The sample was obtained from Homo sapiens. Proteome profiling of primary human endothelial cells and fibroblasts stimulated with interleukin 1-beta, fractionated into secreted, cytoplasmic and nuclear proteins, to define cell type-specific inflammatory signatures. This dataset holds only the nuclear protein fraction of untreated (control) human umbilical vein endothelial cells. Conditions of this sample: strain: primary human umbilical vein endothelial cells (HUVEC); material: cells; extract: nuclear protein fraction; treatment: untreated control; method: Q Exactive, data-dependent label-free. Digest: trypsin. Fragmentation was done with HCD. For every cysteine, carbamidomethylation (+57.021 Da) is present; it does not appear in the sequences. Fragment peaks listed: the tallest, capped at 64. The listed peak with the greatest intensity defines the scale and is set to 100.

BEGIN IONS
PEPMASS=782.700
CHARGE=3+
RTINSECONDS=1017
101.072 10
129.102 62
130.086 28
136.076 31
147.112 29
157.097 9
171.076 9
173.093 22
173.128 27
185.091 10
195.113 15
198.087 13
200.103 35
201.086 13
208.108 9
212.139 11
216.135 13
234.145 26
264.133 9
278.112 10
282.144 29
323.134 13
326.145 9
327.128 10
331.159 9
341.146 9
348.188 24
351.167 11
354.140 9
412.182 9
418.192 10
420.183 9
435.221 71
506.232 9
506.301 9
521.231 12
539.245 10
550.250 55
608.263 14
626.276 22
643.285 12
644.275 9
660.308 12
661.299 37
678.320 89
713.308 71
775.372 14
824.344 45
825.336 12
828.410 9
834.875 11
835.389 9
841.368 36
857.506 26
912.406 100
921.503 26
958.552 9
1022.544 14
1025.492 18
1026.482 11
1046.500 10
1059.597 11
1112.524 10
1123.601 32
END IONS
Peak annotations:
101.07 → imm(Q)
129.10 → y1-H2O
130.09 → y1-NH3
136.08 → imm(Y)
147.11 → y1
157.10 → internal PS-CO
185.09 → internal PS
195.11 → internal PP
200.10 → internal AQ
216.14 → y2-H2O
234.15 → y2
264.13 → internal PPS-H2O
278.11 → internal NY
282.14 → internal PPS
331.16 → y3-NH3
348.19 → y3
412.18 → y7-H2O++
418.19 → y4-NH3
435.22 → y4
550.25 → y5
660.31 → b6-H2O
661.30 → b13++
678.32 → b6
713.31 → y6
775.37 → b7
824.34 → y7-NH3
834.88 → y16++
841.37 → y7
912.41 → y8
1025.49 → y9
1046.50 → b10
1112.52 → y10
Top hit: KNYGSQPPSSSTSLAQYDSNSK
How sure: very strong
Lower-ranked matches: none
Calculated monoisotopic mass: 2345.0771 Da | Matched intensity: 69% | From protein: Cytoplasmic tyrosine-protein kinase BMX (BMX, P51813) | Protein positions: 200-221 | Measured neutral mass: 2345.078 Da